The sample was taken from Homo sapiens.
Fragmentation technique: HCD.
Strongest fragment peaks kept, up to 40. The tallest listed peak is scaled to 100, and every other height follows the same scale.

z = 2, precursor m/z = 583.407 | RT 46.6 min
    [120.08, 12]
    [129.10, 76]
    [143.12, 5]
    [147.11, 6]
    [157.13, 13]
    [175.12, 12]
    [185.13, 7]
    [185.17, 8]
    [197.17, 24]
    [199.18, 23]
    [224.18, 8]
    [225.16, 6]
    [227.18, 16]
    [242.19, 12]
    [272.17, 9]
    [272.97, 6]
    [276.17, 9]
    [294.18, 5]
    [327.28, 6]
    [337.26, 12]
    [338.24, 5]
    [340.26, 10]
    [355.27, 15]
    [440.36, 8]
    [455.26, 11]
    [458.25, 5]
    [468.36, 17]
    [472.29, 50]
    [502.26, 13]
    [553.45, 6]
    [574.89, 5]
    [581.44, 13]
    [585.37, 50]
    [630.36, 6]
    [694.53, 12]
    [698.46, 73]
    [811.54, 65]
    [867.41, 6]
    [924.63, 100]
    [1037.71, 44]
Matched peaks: y_1 at 175.12; internal-LL-28 at 199.18; b_2-18 at 224.18; b_2-17 at 225.16; internal-LL at 227.18; b_2 at 242.19; a_3 at 327.28; b_3-18 at 337.26; internal-LLL at 340.26; b_3 at 355.27; a_4 at 440.36; y_4-17 at 455.26; b_4 at 468.36; y_4 at 472.29; a_5 at 553.45; precursor-17^2 at 574.89; b_5 at 581.44; y_5 at 585.37; b_6 at 694.53; y_6 at 698.46; y_7 at 811.54; y_8 at 924.63; y_9 at 1037.71
Assignment: KLLLLLPSLR (near certain)
Molecular formula: C56H104N14O12
Intensity explained: 73%
Protein match: Photoreceptor-specific nuclear receptor (NR2E3, Q9Y5X4)
Protein positions: 370-379
Precursor neutral mass: 1164.799 Da
Order not shown by the fragments: P7-L9